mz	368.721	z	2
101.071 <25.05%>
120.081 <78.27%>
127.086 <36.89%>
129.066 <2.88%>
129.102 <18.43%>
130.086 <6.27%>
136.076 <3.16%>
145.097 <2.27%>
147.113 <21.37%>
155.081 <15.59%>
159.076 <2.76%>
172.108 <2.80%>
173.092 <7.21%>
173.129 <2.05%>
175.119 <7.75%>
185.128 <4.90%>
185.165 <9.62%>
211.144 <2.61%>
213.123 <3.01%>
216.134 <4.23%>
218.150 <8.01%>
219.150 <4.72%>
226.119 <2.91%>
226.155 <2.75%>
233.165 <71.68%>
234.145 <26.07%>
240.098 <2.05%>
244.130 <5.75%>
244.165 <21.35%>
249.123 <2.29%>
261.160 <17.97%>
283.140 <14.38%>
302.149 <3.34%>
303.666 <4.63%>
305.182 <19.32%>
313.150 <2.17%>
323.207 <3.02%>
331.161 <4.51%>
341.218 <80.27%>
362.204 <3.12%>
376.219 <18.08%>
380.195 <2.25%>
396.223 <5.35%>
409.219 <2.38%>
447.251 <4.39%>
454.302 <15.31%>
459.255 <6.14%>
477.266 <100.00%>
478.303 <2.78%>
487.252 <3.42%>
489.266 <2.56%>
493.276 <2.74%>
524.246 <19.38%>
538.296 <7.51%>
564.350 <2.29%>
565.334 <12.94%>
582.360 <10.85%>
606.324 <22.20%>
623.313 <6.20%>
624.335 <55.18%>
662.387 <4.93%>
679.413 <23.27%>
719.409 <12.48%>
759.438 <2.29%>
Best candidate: GPQLPPK
Assignment confidence: very likely, 95%
Modifications: none
Formula: C34H57N9O9
Calculated mass: 735.4279 Da
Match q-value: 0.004
Measured neutral mass: 735.427 Da
Stretches of unproven order: none
Peak identities: 101.07 imm(Q); 127.09 a2; 129.10 y1-H2O; 130.09 y1-NH3; 147.11 y1; 155.08 b2; 226.16 y2-H2O; 244.17 y2; 283.14 b3; 323.21 y3-H2O; 341.22 y3; 396.22 b4; 454.30 y4; 493.28 b5; 565.33 y5-NH3; 582.36 y5; 662.39 y6-NH3; 679.41 y6

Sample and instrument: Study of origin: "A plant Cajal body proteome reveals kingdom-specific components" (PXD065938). Taxonomy: Nicotiana benthamiana. Experimental condition: material: leaf nuclear fractions and isolated Cajal bodies; extract: fluorescence-activated sorted nuclei and particles, crosslink reversed; method: label-free, Orbitrap Exploris 480, top20 HCD; pooled peak list. The protein sample was treated with trypsin for digestion. The software merged each recognised isotope cluster into one peak at charge 1.